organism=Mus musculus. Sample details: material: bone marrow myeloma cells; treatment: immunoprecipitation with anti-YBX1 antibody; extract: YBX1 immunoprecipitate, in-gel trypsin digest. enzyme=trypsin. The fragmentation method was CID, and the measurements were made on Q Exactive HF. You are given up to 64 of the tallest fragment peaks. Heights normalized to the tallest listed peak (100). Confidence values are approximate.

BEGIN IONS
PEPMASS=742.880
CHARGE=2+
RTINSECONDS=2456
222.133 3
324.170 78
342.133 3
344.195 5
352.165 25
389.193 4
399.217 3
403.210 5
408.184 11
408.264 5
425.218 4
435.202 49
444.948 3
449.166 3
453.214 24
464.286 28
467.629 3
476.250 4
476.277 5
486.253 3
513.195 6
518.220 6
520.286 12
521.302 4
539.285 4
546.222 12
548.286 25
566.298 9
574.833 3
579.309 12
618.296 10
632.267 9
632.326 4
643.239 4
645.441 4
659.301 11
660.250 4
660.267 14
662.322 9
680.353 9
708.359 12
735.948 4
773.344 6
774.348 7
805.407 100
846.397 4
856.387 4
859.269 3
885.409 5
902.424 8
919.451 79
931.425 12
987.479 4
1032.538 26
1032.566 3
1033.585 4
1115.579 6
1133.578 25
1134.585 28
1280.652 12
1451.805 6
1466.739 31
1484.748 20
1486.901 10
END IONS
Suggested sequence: [+57.0215]-FFTINPEDGFIK - very likely, 85%
PTMs: carbamidomethylation on the N-terminus; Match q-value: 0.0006; Order not fixed by the main ion series: G9-K12
Fragment ions: 324.170 a2, 342.133 int PED, 352.165 b2, 403.210 y7^2+, 425.218 a3, 435.202 b3-18, 449.166 int EDGF, 453.214 b3, 464.286 y4, 476.250 int FTIN, 546.222 int PEDGF, 548.286 b4-18, 566.298 b4, 579.309 y5, 632.326 y11-17^2+, 659.301 int PEDGFI, 662.322 b5-18, 708.359 y6, 805.407 y7, 902.424 y8-17, 919.451 y8, 1032.538 y9, 1115.579 y10-18, 1133.578 y10, 1134.585 y10 isotope, 1280.652 y11, 1484.748 precursor